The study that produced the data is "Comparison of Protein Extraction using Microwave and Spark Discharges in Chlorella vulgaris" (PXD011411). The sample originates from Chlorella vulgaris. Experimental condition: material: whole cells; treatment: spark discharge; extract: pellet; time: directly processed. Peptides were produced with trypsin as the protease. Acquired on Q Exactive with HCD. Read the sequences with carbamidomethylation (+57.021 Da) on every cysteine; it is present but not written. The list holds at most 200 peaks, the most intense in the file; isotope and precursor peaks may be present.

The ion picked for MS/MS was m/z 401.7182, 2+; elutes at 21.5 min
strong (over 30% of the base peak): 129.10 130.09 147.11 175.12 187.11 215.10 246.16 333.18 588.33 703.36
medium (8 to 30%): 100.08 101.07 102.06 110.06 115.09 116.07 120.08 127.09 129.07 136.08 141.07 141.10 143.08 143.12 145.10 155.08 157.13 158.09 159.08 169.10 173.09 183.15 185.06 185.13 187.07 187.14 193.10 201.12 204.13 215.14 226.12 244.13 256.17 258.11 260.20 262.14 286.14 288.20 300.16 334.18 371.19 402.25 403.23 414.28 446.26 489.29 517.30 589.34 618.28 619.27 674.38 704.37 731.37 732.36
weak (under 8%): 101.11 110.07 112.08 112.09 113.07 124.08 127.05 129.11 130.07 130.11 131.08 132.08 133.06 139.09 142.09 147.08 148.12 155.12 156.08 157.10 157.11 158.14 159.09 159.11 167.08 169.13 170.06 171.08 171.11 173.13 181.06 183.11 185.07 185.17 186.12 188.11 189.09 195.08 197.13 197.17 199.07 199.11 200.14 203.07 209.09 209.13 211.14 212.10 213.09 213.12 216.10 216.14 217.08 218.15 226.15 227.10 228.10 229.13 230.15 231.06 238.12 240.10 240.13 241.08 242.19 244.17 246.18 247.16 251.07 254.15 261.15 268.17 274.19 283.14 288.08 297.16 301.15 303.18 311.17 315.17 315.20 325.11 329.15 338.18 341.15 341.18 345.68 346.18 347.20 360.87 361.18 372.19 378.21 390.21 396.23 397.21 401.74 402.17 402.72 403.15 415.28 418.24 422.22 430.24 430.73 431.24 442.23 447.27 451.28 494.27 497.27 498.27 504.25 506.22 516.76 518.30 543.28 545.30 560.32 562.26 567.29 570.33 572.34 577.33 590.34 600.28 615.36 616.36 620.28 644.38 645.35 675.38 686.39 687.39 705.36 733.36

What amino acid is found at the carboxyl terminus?
K = lysine.

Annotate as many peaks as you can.
101.11 imm(K); 129.10 y1-H2O; 130.09 y1-NH3; 147.11 y1; 148.12 y1 iso1; 187.11 a2; 188.11 a2 iso1; 215.10 b2; 216.10 b2 iso1; 244.13 y2-H2O; 256.17 int AAL; 258.11 int DAA; 262.14 y2; 286.14 b3; 300.16 int LAD; 315.17 y3-H2O; 333.18 y3; 334.18 y3 iso1; 371.19 int DAAL; 372.19 int DAAL iso1; 446.26 y4; 447.27 y4 iso1; 517.30 y5; 518.30 y5 iso1; 570.33 y6-H2O; 588.33 y6; 703.36 y7; 704.37 y7 iso1

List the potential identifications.
VDAALADK
Conf.: secure
Alternatives: nothing close

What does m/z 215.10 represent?
m/z 215.10 is due to b2, that is, the first 2 residues (VD), charge 1+.

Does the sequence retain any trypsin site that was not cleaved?
The peptide contains none.

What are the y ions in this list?
y1, y2, y3, y4, y5, y6 and y7.

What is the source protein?
Uncharacterized protein (D9Q98_009537, A0A9D4YSM2), residues 52 to 59.